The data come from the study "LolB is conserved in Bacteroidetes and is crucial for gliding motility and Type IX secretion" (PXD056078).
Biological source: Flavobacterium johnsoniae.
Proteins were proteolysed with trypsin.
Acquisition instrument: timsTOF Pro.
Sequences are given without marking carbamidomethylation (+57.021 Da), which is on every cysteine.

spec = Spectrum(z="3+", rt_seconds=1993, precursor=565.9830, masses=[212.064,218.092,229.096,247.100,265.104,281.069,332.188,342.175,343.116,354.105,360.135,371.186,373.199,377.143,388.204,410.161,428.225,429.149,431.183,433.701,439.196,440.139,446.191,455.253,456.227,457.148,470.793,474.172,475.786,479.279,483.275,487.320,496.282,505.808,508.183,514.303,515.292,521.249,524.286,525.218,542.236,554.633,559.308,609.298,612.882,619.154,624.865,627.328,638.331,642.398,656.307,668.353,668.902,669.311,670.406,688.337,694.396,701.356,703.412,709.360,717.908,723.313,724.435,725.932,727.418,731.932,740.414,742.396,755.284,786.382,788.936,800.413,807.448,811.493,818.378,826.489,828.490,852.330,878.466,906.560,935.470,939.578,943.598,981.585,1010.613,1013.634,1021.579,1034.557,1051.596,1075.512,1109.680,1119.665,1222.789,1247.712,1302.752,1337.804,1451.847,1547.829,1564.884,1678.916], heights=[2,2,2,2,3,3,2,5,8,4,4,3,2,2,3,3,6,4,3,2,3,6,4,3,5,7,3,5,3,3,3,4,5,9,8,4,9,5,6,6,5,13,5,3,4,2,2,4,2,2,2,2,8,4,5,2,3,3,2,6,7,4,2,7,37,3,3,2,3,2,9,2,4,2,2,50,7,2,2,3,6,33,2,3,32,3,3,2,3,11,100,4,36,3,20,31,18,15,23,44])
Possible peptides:
#1 MNNNIVAIVGRPNVGK [confident]
Calculated monoisotopic mass: 1694.9250 Da
Precursor mass error: +1.3 ppm
Protein match: GTPase Der (der, A5FIR0)
Location: 1-16
Organism: Flavobacterium johnsoniae
Order taken from the database: P12-K16
Annotation:
- 218.092: a2
- 342.175: internal-NNI
- 360.135: b3
- 457.148: b4-17
- 474.172: b4
- 505.808: y10(2+)
- 514.303: y5
- 668.902: y13(2+)
- 669.311: b6-17
- 670.406: y6
- 725.932: y14(2+)
- 727.418: y7
- 826.489: y8
- 939.578: y9
- 1010.613: y10
- 1109.680: y11
- 1564.884: y15